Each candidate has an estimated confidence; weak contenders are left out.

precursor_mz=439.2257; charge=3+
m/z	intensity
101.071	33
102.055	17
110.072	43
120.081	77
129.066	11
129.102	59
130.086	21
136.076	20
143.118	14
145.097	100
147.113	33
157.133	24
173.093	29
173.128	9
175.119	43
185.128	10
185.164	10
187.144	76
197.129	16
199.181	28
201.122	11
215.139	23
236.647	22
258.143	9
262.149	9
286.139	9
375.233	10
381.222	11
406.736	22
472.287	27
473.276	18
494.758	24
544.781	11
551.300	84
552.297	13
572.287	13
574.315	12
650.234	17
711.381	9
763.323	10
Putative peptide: TADGLFHTPTQK
Certainty: high, 90%
Lower-ranked matches: nothing close
Modified residues: none
Theoretical neutral mass: 1314.6568 Da
Bonds covered: 5 of 11
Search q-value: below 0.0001
Source protein: E3 ubiquitin-protein ligase pellino homolog 2 (PELI2, Q9HAT8)
Residues whose order the peaks leave open: T1-A2, D3-F6, P9-Q11
Peak labels:
y1+: 147.113
y4+: 473.276
y5+: 574.315
y6+: 711.381
y10++: 572.287
b2+: 173.093
y1-H2O+: 129.102
y1-NH3+: 130.086
y2-NH3+: 258.143
a2+: 145.097
int. DGL: 286.139
immonium Q: 101.071
immonium H: 110.072
immonium F: 120.081

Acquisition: The sample material stems from Homo sapiens. The sample: strain: HEK293; material: cell lysate; extract: GFP-Trap affinity pull-down. Proteins were cut into peptides with trypsin. The spectra come from Q Exactive HF-X, and fragmentation was by HCD.